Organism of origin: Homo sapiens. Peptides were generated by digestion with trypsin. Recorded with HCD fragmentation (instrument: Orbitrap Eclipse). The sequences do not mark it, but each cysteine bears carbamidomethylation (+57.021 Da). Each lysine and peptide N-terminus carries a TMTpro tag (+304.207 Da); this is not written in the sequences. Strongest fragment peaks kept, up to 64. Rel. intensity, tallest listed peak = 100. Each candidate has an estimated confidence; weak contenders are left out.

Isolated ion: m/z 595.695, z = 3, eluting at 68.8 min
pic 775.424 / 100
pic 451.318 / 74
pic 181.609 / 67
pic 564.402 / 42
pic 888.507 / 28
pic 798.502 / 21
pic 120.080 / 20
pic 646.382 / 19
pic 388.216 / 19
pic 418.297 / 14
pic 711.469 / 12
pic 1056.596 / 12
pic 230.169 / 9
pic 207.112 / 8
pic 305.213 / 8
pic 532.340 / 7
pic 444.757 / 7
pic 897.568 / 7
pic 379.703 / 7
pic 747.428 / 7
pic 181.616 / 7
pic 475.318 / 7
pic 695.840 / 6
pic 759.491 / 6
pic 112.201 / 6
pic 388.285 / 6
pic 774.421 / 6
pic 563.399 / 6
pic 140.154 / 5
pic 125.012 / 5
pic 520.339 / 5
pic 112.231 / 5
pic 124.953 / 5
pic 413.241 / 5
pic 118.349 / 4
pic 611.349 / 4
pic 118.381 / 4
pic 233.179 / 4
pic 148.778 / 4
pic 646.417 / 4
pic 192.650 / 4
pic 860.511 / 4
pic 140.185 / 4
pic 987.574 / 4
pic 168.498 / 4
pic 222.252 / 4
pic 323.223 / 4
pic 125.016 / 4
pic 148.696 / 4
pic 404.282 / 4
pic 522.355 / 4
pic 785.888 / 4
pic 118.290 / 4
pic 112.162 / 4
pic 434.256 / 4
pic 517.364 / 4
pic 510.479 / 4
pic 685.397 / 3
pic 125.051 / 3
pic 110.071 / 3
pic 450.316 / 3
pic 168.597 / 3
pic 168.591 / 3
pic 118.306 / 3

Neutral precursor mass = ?
First m/z − 1.00728, then × 3: 1784.063 Da.

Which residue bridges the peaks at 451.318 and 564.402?
Difference 113.084, in line with leucine or isoleucine (L/I) (residue mass 113.084).

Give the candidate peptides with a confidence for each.
LGGNEIVSFLK - high

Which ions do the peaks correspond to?
451.318 = y1, 564.402 = y2, 711.469 = y3, 798.502 = y4, 897.568 = y5, 418.297 = b1, 475.318 = b2, 532.340 = b3, 646.382 = b4, 775.424 = b5, 888.507 = b6, 987.574 = b7, 1056.596 = b8-H2O, 747.428 = a5, 860.511 = a6, 120.080 = F immonium, 305.213 = cleaved tag